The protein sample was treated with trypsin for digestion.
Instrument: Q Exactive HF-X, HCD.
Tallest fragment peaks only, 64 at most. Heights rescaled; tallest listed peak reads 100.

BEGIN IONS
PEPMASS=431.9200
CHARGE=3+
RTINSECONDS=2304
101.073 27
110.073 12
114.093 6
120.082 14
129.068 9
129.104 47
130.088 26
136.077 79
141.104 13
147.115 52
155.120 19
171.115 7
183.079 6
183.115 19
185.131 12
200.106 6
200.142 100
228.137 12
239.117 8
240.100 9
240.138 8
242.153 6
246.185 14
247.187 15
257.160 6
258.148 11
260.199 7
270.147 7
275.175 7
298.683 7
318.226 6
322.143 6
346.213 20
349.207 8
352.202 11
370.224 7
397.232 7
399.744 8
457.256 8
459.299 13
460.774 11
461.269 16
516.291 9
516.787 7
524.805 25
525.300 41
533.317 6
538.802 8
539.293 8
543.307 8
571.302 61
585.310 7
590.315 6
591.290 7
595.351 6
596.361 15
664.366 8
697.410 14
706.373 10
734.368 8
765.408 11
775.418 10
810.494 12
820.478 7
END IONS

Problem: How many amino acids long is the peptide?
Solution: A total of 11 residues.

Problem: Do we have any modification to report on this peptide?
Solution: No, nothing to report.

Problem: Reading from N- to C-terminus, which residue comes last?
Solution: K, lysine.

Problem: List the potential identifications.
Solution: NIQQLTHIAQK (99%)

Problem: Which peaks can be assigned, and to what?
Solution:
101.073,imm. Q
110.073,imm. H
129.104,y1-H2O
130.088,y1-NH3
147.115,y1
185.131,int. IA
200.106,int. AQ
200.142,a2
228.137,b2
239.117,int. TH
242.153,int. IQ
258.148,y2-NH3
275.175,y2
298.683,y5^2
346.213,y3
349.207,y6^2
352.202,int. LTH
459.299,y4
460.774,y8-H2O^2
461.269,y8-NH3^2
524.805,y9-H2O^2
525.300,y9-NH3^2
596.361,y5
697.410,y6
810.494,y7

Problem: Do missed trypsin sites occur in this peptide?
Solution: There are none.